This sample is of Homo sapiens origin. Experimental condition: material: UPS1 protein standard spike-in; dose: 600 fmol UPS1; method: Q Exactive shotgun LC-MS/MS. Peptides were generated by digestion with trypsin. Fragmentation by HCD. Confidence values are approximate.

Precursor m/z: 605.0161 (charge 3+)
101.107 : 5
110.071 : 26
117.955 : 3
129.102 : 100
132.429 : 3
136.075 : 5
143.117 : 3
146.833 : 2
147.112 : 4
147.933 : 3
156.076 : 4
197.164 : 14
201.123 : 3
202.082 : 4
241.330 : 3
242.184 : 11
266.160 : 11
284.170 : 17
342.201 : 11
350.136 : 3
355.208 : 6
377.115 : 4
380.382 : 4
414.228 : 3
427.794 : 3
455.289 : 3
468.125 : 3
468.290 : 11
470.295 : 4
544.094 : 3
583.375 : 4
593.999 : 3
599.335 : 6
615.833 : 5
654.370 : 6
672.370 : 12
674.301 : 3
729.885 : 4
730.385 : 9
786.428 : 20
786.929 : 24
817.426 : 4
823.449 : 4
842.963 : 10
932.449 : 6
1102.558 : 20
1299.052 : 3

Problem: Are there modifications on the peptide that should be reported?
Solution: None.

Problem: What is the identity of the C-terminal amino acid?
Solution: Lysine (K)

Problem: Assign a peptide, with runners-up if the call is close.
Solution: KILDIKGIDYWLAHK, very high

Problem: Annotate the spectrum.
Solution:
147.11 → y_1
284.17 → y_2
355.21 → y_3
468.29 → y_4
654.37 → y_5
817.43 → y_6
932.45 → y_7
1102.56 → y_9
615.83 → y_10²⁺
672.37 → y_11²⁺
729.89 → y_12²⁺
786.43 → y_13²⁺
842.96 → y_14²⁺
242.18 → b_2
470.30 → b_4
583.38 → b_5
129.10 → y_1-H2O
266.16 → y_2-H2O
101.11 → a_1
599.34 → precursor-NH3³⁺
342.20 → internal-ILD
110.07 → H immonium
136.08 → Y immonium
786.93 → y_13²⁺ isotope

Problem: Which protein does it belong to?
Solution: Alpha-lactalbumin (LALBA, P00709), residues 113 to 127.

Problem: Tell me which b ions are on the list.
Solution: b2, b4 and b5.

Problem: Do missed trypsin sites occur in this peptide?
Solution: 2, on the C-terminal side of K1 and K6.